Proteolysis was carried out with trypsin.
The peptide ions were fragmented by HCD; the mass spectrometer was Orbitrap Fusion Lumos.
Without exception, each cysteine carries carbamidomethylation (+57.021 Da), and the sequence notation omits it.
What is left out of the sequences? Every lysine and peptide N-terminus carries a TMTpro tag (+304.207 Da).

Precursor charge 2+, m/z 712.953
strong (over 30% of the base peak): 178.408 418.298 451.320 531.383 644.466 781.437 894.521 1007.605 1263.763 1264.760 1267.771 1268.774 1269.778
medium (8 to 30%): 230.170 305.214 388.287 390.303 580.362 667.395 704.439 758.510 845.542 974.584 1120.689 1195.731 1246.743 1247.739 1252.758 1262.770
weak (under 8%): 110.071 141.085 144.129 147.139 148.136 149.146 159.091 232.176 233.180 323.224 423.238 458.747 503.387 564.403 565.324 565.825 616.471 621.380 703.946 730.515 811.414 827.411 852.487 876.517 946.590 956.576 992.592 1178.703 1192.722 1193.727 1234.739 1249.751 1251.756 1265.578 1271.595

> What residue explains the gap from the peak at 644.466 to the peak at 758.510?
For a gap of 114.044, the match is asparagine (N), with residue mass 114.043.

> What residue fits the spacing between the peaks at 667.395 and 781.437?
gap=114.042; residue=asparagine (N); residue mass=114.043

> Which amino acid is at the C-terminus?
It is lysine (K).

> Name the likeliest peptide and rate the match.
LLLNSEK (confident, 99%)

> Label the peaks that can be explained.
tag ion at 305.21, a1 at 390.30, b1 at 418.30, y1 at 451.32, a2 at 503.39, b2 at 531.38, y2 at 580.36, a3 at 616.47, b3 at 644.47, y3 at 667.40, precursor-H2O^2 at 703.95, precursor-NH3^2 at 704.44, a4 at 730.52, b4 at 758.51, y4 at 781.44, b5 at 845.54, y5-H2O at 876.52, y5 at 894.52, a6 at 946.59, b6-H2O at 956.58, b6 at 974.58, y6 at 1007.61

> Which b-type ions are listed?
b1, b2, b3, b4, b5 and b6.

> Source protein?
Leucine--tRNA ligase, cytoplasmic (LARS1, Q9P2J5), residues 710 to 716.

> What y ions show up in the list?
y1, y2, y3, y4, y5 and y6.

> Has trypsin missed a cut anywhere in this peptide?
No missed sites.